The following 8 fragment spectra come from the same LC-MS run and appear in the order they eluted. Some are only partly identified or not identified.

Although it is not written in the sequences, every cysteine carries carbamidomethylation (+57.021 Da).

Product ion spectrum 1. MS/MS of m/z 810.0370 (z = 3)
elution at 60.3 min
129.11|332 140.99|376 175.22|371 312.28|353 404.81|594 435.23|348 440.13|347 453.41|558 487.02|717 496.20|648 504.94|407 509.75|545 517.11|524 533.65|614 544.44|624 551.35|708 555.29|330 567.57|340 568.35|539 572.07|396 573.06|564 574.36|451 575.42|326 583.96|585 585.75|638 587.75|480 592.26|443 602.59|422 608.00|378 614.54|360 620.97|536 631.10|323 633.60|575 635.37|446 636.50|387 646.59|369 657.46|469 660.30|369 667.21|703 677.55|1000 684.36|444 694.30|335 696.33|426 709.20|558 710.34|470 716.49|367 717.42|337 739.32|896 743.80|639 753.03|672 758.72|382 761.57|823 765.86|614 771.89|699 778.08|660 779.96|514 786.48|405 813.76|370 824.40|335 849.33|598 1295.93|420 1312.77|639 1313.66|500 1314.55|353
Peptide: RSDSGVHS(ph)PITDNSSVASSTTSR
ID confidence: very likely
Close rivals: -
Error: +9.4 ppm
Interpreted peaks:
129.11|332(a1+) 140.99|376(none) 175.22|371(y1+) 312.28|353(none) 404.81|594(b8-H3PO4++ or y8++) 435.23|348(none) 440.13|347(none) 453.41|558(none) 487.02|717(none) 496.20|648(none) 504.94|407(none) 509.75|545(none) 517.11|524(none) 533.65|614(none) 544.44|624(none) 551.35|708(y5+) 555.29|330(none) 567.57|340(none) 568.35|539(none) 572.07|396(none) 573.06|564(none) 574.36|451(none) 575.42|326(none) 583.96|585(none) 585.75|638(none) 587.75|480(none) 592.26|443(none) 602.59|422(none) 608.00|378(none) 614.54|360(none) 620.97|536(none) 631.10|323(none) 633.60|575(none) 635.37|446(none) 636.50|387(none) 646.59|369(none) 657.46|469(none) 660.30|369(none) 667.21|703(b12++) 677.55|1000(none) 684.36|444(none) 694.30|335(none) 696.33|426(none) 709.20|558(y7+) 710.34|470(none) 716.49|367(none) 717.42|337(none) 739.32|896(b7+) 743.80|639(none) 753.03|672(none) 758.72|382(none) 761.57|823(none) 765.86|614(none) 771.89|699(none) 778.08|660(none) 779.96|514(none) 786.48|405(none) 813.76|370(none) 824.40|335(none) 849.33|598(none) 1295.93|420(none) 1312.77|639(y13+) 1313.66|500(y13+ iso1) 1314.55|353(none)

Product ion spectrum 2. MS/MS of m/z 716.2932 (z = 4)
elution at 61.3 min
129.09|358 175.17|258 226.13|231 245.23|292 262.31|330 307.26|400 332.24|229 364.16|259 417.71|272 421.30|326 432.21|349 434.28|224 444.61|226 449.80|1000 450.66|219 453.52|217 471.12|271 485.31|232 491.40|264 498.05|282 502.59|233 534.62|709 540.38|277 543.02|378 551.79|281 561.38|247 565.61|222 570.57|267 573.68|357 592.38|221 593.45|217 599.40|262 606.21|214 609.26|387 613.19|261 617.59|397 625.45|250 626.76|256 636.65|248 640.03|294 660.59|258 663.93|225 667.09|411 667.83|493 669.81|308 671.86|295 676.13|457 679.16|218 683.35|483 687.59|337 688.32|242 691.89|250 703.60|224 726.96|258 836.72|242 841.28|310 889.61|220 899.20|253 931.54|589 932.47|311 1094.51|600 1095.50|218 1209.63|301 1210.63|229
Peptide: RGM(ox)HDNNGADLDDKDYGS(ph)EDEAVSR
ID confidence: likely
Close rivals: RGM(ox)HDNNGADLDDKDY(ph)GSEDEAVSR (long shot)
Interpreted peaks (top candidate):
129.09|358(a1+) 175.17|258(y1+) 226.13|231(none) 245.23|292(none) 262.31|330(y2+) 307.26|400(b5++) 332.24|229(none) 364.16|259(b6++) 417.71|272(none) 421.30|326(b7++) 432.21|349(y4+) 434.28|224(none) 444.61|226(none) 449.80|1000(b8++) 450.66|219(none) 453.52|217(none) 471.12|271(none) 485.31|232(b9++) 491.40|264(none) 498.05|282(b4+) 502.59|233(none) 534.62|709(none) 540.38|277(none) 543.02|378(b10++) 551.79|281(none) 561.38|247(y5+) 565.61|222(none) 570.57|267(none) 573.68|357(none) 592.38|221(none) 593.45|217(none) 599.40|262(none) 606.21|214(none) 609.26|387(none) 613.19|261(b5+) 617.59|397(none) 625.45|250(none) 626.76|256(none) 636.65|248(none) 640.03|294(none) 660.59|258(none) 663.93|225(none) 667.09|411(none) 667.83|493(none) 669.81|308(none) 671.86|295(none) 676.13|457(y6+) 679.16|218(none) 683.35|483(none) 687.59|337(none) 688.32|242(none) 691.89|250(precursor-H3PO4++++) 703.60|224(none) 726.96|258(none) 836.72|242(none) 841.28|310(b7+) 889.61|220(none) 899.20|253(none) 931.54|589(none) 932.47|311(none) 1094.51|600(none) 1095.50|218(none) 1209.63|301(none) 1210.63|229(none)

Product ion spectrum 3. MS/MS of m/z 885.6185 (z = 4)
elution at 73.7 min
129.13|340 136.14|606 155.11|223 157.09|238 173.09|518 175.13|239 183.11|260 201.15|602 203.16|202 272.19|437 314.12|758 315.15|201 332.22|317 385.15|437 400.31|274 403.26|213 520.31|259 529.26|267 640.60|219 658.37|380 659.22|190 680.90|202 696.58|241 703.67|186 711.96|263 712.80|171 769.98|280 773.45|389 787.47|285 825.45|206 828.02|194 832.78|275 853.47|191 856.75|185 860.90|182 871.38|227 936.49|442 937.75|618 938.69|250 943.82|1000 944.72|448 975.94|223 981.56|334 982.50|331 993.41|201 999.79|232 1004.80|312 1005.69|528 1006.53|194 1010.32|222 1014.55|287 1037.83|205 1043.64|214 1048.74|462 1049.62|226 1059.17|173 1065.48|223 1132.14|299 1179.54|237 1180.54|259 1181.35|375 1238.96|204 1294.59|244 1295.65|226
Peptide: EAMAIS(ph)EHNVKDDSDLS(ph)DKDNEYDEEKPR
ID confidence: toss-up
Close rivals: EAMAISEHNVKDDS(ph)DLS(ph)DKDNEYDEEKPR (long shot); EAMAIS(ph)EHNVKDDS(ph)DLSDKDNEYDEEKPR (long shot)
Interpreted peaks (top candidate):
129.13|340(none) 136.14|606(Imm-Y) 155.11|223(none) 157.09|238(y1-H2O+) 173.09|518(a2+) 175.13|239(y1+) 183.11|260(b2-H2O+) 201.15|602(b2+) 203.16|202(none) 272.19|437(y2+) 314.12|758(b3-H2O+) 315.15|201(none) 332.22|317(b3+) 385.15|437(none) 400.31|274(y3+) 403.26|213(b4+) 520.31|259(none) 529.26|267(y4+) 640.60|219(none) 658.37|380(y5+) 659.22|190(y5+ iso1) 680.90|202(none) 696.58|241(none) 703.67|186(none) 711.96|263(b13-H3PO4++ or y11++) 712.80|171(none) 769.98|280(none) 773.45|389(y6+) 787.47|285(none) 825.45|206(none) 828.02|194(none) 832.78|275(none) 853.47|191(none) 856.75|185(none) 860.90|182(none) 871.38|227(none) 936.49|442(y7+) 937.75|618(none) 938.69|250(none) 943.82|1000(none) 944.72|448(none) 975.94|223(none) 981.56|334(none) 982.50|331(none) 993.41|201(none) 999.79|232(none) 1004.80|312(b25+++) 1005.69|528(none) 1006.53|194(none) 1010.32|222(y16++ or b18-H3PO4++) 1014.55|287(none) 1037.83|205(none) 1043.64|214(none) 1048.74|462(none) 1049.62|226(none) 1059.17|173(none) 1065.48|223(y8+) 1132.14|299(b20-H3PO4++) 1179.54|237(y9+) 1180.54|259(none) 1181.35|375(b20++) 1238.96|204(y20++) 1294.59|244(y10+) 1295.65|226(y10+ iso1)

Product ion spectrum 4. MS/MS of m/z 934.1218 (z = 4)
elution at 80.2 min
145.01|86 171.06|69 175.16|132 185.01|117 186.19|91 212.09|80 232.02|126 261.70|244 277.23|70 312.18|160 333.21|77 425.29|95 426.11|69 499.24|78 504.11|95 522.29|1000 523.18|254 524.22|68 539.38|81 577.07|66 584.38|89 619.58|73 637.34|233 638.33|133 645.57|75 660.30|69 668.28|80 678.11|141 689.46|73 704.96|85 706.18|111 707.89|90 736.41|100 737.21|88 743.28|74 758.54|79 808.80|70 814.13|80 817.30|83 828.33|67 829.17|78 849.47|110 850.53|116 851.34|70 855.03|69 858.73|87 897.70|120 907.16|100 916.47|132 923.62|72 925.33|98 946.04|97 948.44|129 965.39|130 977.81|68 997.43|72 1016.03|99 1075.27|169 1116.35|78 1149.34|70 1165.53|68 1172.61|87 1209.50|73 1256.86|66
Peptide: SGSTTDDDKGS(ph)DKEDVM(ox)GDGSNDDDEDNVDPLHR
ID confidence: toss-up
Close rivals: SGSTT(ph)DDDKGSDKEDVM(ox)GDGSNDDDEDNVDPLHR (long shot); SGSTTDDDKGSDKEDVM(ox)GDGS(ph)NDDDEDNVDPLHR (long shot); SGST(ph)TDDDKGSDKEDVM(ox)GDGSNDDDEDNVDPLHR (long shot)
Interpreted peaks (top candidate):
145.01|86(b2+) 171.06|69(none) 175.16|132(y1+) 185.01|117(none) 186.19|91(none) 212.09|80(none) 232.02|126(b3+) 261.70|244(y4++) 277.23|70(none) 312.18|160(y2+) 333.21|77(b4+) 425.29|95(y3+) 426.11|69(none) 499.24|78(none) 504.11|95(none) 522.29|1000(y4+) 523.18|254(y4+ iso1) 524.22|68(none) 539.38|81(none) 577.07|66(none) 584.38|89(none) 619.58|73(none) 637.34|233(y5+) 638.33|133(none) 645.57|75(none) 660.30|69(none) 668.28|80(none) 678.11|141(none) 689.46|73(none) 704.96|85(none) 706.18|111(y19+++) 707.89|90(none) 736.41|100(y6+) 737.21|88(none) 743.28|74(none) 758.54|79(none) 808.80|70(none) 814.13|80(none) 817.30|83(none) 828.33|67(none) 829.17|78(none) 849.47|110(y15++) 850.53|116(y7+) 851.34|70(y7+ iso1) 855.03|69(none) 858.73|87(none) 897.70|120(none) 907.16|100(none) 916.47|132(none) 923.62|72(none) 925.33|98(none) 946.04|97(none) 948.44|129(y8-NH3+) 965.39|130(y8+) 977.81|68(none) 997.43|72(none) 1016.03|99(none) 1075.27|169(none) 1116.35|78(none) 1149.34|70(none) 1165.53|68(none) 1172.61|87(none) 1209.50|73(y10+) 1256.86|66(none)

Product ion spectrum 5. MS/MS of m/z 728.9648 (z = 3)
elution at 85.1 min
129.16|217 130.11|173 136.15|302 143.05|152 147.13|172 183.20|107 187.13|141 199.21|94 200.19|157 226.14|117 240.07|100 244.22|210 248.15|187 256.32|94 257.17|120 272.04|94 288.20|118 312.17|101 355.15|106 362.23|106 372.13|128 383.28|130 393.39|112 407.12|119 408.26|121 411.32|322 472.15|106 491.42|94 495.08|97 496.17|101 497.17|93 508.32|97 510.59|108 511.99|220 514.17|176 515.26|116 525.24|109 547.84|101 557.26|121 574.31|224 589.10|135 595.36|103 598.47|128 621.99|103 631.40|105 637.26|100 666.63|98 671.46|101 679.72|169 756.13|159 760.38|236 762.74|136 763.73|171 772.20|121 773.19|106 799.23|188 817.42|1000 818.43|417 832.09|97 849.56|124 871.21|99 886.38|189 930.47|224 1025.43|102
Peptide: AAQQDSS(ph)EDENIGGEYYTK
ID confidence: toss-up
Close rivals: AAQQDS(ph)SEDENIGGEYYTK (toss-up)
Interpreted peaks (top candidate):
129.16|217(y1-H2O+) 130.11|173(none) 136.15|302(Imm-Y) 143.05|152(b2+) 147.13|172(y1+) 183.20|107(none) 187.13|141(none) 199.21|94(none) 200.19|157(none) 226.14|117(none) 240.07|100(none) 244.22|210(none) 248.15|187(y2+) 256.32|94(none) 257.17|120(none) 272.04|94(none) 288.20|118(none) 312.17|101(none) 355.15|106(none) 362.23|106(none) 372.13|128(none) 383.28|130(none) 393.39|112(none) 407.12|119(none) 408.26|121(none) 411.32|322(y3+) 472.15|106(none) 491.42|94(none) 495.08|97(none) 496.17|101(none) 497.17|93(none) 508.32|97(none) 510.59|108(none) 511.99|220(none) 514.17|176(b5+) 515.26|116(none) 525.24|109(none) 547.84|101(none) 557.26|121(y4-NH3+) 574.31|224(y4+) 589.10|135(none) 595.36|103(none) 598.47|128(none) 621.99|103(none) 631.40|105(none) 637.26|100(none) 666.63|98(none) 671.46|101(none) 679.72|169(none) 756.13|159(none) 760.38|236(y6+) 762.74|136(none) 763.73|171(none) 772.20|121(none) 773.19|106(none) 799.23|188(none) 817.42|1000(y7+) 818.43|417(y7+ iso1) 832.09|97(none) 849.56|124(none) 871.21|99(none) 886.38|189(none) 930.47|224(y8+) 1025.43|102(none)

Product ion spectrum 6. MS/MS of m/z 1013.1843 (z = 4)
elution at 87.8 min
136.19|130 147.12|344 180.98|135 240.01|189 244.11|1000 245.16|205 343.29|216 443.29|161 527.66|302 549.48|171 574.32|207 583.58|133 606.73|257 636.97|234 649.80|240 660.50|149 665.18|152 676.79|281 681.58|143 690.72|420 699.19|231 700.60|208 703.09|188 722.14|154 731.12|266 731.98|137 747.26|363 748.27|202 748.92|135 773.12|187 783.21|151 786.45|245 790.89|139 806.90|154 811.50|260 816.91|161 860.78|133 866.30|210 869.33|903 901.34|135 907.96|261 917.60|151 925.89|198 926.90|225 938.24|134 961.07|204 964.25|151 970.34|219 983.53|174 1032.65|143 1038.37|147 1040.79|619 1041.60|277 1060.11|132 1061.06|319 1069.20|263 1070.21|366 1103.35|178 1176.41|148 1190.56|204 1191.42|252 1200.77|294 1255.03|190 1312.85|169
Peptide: RNPELTRGEYYNQDNNDGLEEDESES(ph)EQEADVPK
ID confidence: toss-up
Close rivals: RNPELTRGEYYNQDNNDGLEEDES(ph)ESEQEADVPK (toss-up)
Interpreted peaks (top candidate):
136.19|130(Imm-Y) 147.12|344(y1+) 180.98|135(none) 240.01|189(none) 244.11|1000(y2+) 245.16|205(none) 343.29|216(y3+) 443.29|161(none) 527.66|302(b9++) 549.48|171(none) 574.32|207(none) 583.58|133(none) 606.73|257(none) 636.97|234(none) 649.80|240(y11++) 660.50|149(none) 665.18|152(none) 676.79|281(none) 681.58|143(none) 690.72|420(b11++) 699.19|231(none) 700.60|208(none) 703.09|188(none) 722.14|154(none) 731.12|266(none) 731.98|137(none) 747.26|363(b12++) 748.27|202(none) 748.92|135(none) 773.12|187(none) 783.21|151(none) 786.45|245(y7+) 790.89|139(none) 806.90|154(none) 811.50|260(b13++) 816.91|161(none) 860.78|133(none) 866.30|210(none) 869.33|903(b14++ or b22-H2O+++) 901.34|135(none) 907.96|261(none) 917.60|151(none) 925.89|198(b15++) 926.90|225(none) 938.24|134(none) 961.07|204(none) 964.25|151(none) 970.34|219(none) 983.53|174(none) 1032.65|143(none) 1038.37|147(none) 1040.79|619(b17++) 1041.60|277(none) 1060.11|132(b18-H2O++) 1061.06|319(none) 1069.20|263(b18++) 1070.21|366(none) 1103.35|178(none) 1176.41|148(none) 1190.56|204(none) 1191.42|252(none) 1200.77|294(none) 1255.03|190(none) 1312.85|169(none)

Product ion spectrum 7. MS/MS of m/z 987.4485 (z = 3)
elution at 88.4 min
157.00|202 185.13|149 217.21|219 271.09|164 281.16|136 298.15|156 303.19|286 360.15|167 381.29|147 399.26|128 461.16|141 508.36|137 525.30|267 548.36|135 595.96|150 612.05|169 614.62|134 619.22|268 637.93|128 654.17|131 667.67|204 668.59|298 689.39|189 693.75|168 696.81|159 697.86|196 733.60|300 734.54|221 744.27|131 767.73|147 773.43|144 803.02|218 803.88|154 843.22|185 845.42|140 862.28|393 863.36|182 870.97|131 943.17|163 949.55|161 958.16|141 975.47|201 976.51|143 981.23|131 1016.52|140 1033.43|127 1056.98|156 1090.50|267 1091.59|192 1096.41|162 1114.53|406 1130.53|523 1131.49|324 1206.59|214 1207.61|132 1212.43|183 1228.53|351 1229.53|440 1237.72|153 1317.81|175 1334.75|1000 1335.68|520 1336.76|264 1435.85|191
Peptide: NRANS(ph)STSSENPSLTPFDIESNNDRK
ID confidence: long shot
Close rivals: NRANSS(ph)TSSENPSLTPFDIESNNDRK (long shot); NRANSST(ph)SSENPSLTPFDIESNNDRK (long shot); NRANSSTS(ph)SENPSLTPFDIESNNDRK (long shot)
Interpreted peaks (top candidate):
157.00|202(none) 185.13|149(none) 217.21|219(none) 271.09|164(b2+) 281.16|136(none) 298.15|156(none) 303.19|286(y2+) 360.15|167(none) 381.29|147(none) 399.26|128(none) 461.16|141(none) 508.36|137(none) 525.30|267(b5-H3PO4+) 548.36|135(none) 595.96|150(none) 612.05|169(none) 614.62|134(b12-H3PO4++ or b11++) 619.22|268(none) 637.93|128(none) 654.17|131(none) 667.67|204(none) 668.59|298(none) 689.39|189(none) 693.75|168(none) 696.81|159(none) 697.86|196(b13-H2O++) 733.60|300(y6+) 734.54|221(none) 744.27|131(none) 767.73|147(none) 773.43|144(none) 803.02|218(none) 803.88|154(none) 843.22|185(none) 845.42|140(y7-NH3+) 862.28|393(y7+ or b16++) 863.36|182(none) 870.97|131(none) 943.17|163(none) 949.55|161(none) 958.16|141(none) 975.47|201(y8+) 976.51|143(y8+ iso1) 981.23|131(none) 1016.52|140(b10-H3PO4+) 1033.43|127(none) 1056.98|156(none) 1090.50|267(y9+) 1091.59|192(y9+ iso1) 1096.41|162(b10-H2O+) 1114.53|406(b10+ or b20++) 1130.53|523(b11-H3PO4+) 1131.49|324(b11-H3PO4+ iso1) 1206.59|214(none) 1207.61|132(none) 1212.43|183(none) 1228.53|351(b11+) 1229.53|440(none) 1237.72|153(y10+) 1317.81|175(none) 1334.75|1000(y11+) 1335.68|520(y11+ iso1) 1336.76|264(none) 1435.85|191(y12+)

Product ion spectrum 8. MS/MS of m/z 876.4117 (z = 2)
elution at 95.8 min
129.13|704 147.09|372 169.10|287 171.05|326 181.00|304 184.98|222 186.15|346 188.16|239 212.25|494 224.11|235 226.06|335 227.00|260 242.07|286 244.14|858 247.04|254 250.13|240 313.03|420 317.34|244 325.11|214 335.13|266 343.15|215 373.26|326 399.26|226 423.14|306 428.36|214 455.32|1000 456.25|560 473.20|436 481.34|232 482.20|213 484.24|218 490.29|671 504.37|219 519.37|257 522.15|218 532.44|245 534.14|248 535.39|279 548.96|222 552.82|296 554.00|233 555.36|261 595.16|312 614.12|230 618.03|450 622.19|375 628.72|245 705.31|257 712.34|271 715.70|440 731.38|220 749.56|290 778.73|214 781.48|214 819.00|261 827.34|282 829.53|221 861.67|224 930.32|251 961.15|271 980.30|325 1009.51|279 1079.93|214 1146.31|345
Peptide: AGS(ph)FGAPSSPTSGIPNPK
ID confidence: toss-up
Close rivals: AGSFGAPSS(ph)PTSGIPNPK (long shot); AGSFGAPS(ph)SPTSGIPNPK (long shot)
Interpreted peaks (top candidate):
129.13|704(b2+) 147.09|372(y1+) 169.10|287(none) 171.05|326(none) 181.00|304(none) 184.98|222(none) 186.15|346(none) 188.16|239(none) 212.25|494(none) 224.11|235(none) 226.06|335(y2-H2O+) 227.00|260(none) 242.07|286(none) 244.14|858(y2+) 247.04|254(none) 250.13|240(none) 313.03|420(none) 317.34|244(none) 325.11|214(none) 335.13|266(none) 343.15|215(none) 373.26|326(none) 399.26|226(none) 423.14|306(none) 428.36|214(none) 455.32|1000(y4+) 456.25|560(none) 473.20|436(b6-H3PO4+) 481.34|232(none) 482.20|213(none) 484.24|218(none) 490.29|671(none) 504.37|219(none) 519.37|257(none) 522.15|218(none) 532.44|245(none) 534.14|248(none) 535.39|279(none) 548.96|222(none) 552.82|296(none) 554.00|233(none) 555.36|261(none) 595.16|312(none) 614.12|230(none) 618.03|450(none) 622.19|375(none) 628.72|245(none) 705.31|257(none) 712.34|271(y7+) 715.70|440(none) 731.38|220(none) 749.56|290(none) 778.73|214(none) 781.48|214(none) 819.00|261(none) 827.34|282(precursor-H3PO4++) 829.53|221(none) 861.67|224(none) 930.32|251(none) 961.15|271(none) 980.30|325(none) 1009.51|279(none) 1079.93|214(none) 1146.31|345(none)

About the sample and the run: Derived from Saccharomyces cerevisiae. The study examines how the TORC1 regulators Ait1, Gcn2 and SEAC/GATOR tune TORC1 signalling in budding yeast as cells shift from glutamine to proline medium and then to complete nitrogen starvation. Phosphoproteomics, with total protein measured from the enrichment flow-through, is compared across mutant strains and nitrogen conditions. enzyme=trypsin. The experiment used Orbitrap Fusion Lumos as its mass spectrometer. Fragment masses are of low resolution, good to about 0.5 m/z.